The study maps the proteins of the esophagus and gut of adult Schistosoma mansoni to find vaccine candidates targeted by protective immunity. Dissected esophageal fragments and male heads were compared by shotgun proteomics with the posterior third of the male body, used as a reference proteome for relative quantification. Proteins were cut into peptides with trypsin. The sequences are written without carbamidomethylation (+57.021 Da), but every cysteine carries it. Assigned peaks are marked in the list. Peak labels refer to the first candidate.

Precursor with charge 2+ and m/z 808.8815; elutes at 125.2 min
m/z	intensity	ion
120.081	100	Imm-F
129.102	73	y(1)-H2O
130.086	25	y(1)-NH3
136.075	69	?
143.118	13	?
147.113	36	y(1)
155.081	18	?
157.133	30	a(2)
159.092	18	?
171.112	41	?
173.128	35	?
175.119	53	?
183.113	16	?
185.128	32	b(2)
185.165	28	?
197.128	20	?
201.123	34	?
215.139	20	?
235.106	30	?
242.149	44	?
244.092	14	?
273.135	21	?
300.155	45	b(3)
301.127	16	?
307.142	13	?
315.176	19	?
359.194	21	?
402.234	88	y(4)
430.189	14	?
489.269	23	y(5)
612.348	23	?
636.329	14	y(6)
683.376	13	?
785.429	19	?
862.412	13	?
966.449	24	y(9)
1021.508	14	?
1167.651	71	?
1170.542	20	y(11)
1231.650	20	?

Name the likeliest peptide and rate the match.
LADFGFSNEFSPGTK
Match confidence: very high

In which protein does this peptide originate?
MAP/microtubule affinity-regulating kinase 3 (G4LVH5), residues 184 to 198; it is shared, with other genes numbering 1.

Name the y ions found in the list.
y1, y4, y5, y6, y9 and y11.

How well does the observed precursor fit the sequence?
Calc. m/z 808.8832, error -2.1 ppm.

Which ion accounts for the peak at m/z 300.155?
Identity of m/z 300.155: b(3) - the first 3 residues (LAD), charge 1+.